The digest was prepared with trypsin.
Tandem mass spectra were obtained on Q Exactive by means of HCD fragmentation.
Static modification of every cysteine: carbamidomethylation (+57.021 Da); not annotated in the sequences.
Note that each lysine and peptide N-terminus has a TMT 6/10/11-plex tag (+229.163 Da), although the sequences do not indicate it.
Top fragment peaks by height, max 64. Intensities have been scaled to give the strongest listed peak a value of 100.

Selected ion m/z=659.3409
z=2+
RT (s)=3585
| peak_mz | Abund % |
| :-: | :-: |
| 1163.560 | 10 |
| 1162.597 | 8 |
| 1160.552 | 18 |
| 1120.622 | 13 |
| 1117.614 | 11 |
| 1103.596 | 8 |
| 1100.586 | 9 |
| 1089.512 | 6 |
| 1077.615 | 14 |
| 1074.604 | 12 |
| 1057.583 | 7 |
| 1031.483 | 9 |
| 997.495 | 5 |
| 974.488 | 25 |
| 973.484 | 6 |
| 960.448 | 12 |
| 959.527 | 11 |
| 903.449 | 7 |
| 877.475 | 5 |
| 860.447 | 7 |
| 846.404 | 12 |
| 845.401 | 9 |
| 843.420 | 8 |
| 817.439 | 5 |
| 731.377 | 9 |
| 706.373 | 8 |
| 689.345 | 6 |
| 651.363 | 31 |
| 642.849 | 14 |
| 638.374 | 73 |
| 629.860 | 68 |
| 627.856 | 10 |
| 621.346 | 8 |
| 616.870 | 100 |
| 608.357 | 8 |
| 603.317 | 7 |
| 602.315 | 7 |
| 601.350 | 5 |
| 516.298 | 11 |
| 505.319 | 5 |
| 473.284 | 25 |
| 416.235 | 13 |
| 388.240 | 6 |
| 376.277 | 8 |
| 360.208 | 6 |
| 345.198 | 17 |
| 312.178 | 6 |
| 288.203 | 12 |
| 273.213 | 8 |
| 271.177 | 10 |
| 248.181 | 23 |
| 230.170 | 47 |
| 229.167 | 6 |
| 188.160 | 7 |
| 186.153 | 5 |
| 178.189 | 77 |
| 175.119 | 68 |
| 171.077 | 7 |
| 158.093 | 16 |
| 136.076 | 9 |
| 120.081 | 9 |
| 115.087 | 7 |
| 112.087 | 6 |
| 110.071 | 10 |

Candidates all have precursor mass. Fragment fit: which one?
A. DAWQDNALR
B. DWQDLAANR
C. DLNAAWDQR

A, peptide DAWQDNALR.

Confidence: firm, 99%
Annotated peaks: 175.119 y1 +R, 288.203 y2 +L, 473.284 y4 +NA, 973.484 y8, 345.198 b1 +D, 416.235 b2 +A, 602.315 b3 +W, 845.401 b5 +QD, 158.093 y1-NH3, 271.177 y2-NH3, 388.240 a2, 112.087 imm(R-NH3), 230.170 intact tag